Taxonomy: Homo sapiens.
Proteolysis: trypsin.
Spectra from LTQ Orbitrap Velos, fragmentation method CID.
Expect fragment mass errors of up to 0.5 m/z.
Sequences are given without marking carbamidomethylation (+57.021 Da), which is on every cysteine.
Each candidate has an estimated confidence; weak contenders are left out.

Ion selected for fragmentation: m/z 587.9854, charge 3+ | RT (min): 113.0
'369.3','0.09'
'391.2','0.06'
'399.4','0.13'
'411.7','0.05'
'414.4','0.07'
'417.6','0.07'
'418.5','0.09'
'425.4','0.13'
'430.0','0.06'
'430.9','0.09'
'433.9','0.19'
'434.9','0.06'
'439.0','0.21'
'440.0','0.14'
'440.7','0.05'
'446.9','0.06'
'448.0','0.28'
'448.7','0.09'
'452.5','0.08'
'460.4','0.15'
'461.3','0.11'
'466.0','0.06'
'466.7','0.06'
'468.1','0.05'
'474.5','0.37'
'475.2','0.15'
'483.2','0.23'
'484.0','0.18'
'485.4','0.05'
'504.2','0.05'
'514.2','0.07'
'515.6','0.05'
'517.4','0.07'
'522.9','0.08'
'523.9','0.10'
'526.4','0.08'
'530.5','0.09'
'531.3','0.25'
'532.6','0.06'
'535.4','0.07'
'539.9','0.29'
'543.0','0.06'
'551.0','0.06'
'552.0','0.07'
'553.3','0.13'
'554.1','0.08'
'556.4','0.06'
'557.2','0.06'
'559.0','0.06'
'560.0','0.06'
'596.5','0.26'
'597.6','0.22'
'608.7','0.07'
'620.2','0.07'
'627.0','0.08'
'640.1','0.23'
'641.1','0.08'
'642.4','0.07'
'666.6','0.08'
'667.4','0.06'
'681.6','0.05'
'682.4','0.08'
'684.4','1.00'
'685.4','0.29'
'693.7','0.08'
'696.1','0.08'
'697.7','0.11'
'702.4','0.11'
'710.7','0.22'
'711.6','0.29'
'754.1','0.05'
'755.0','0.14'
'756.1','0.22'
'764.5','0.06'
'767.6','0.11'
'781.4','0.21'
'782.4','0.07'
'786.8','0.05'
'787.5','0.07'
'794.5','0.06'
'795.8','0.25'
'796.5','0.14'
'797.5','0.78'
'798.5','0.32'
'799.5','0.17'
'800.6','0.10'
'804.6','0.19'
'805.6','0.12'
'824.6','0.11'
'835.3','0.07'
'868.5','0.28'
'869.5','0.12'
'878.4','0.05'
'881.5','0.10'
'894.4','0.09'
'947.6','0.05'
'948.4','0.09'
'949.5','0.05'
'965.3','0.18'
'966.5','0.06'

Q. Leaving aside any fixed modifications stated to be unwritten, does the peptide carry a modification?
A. Yes, namely a heavy SILAC label on K17.

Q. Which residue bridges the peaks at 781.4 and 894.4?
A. The observed gap, 113.0, agrees with the residue mass of leucine or isoleucine (L/I), 113.1.

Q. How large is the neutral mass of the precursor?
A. It comes to 1760.934 Da, via (m/z − 1.00728) × 3.

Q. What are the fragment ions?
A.
369.3 → y3 +LTK[Label:13C(6)15N(2)]
684.4 → y6 +LSD
797.5 → y7 +L
868.5 → y8 +A
682.4 → y12++
767.6 → y14++ +LG
824.6 → y16++ +GG
781.4 → b8
894.4 → b9 +I
596.5 → b12++ +ALL
640.1 → b13++ +S
804.6 → b16++ +DLT
553.3 → y5-H2O
474.5 → y13+++ or b10-H2O++
685.4 → y6 13C
782.4 → b8 13C
798.5 → y7 13C
869.5 → y8 13C

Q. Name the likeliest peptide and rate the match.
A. NGGLGHMNIALLSDLTK[Label:13C(6)15N(2)], probability 99%

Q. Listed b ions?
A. b8, b9, b12, b13 and b16.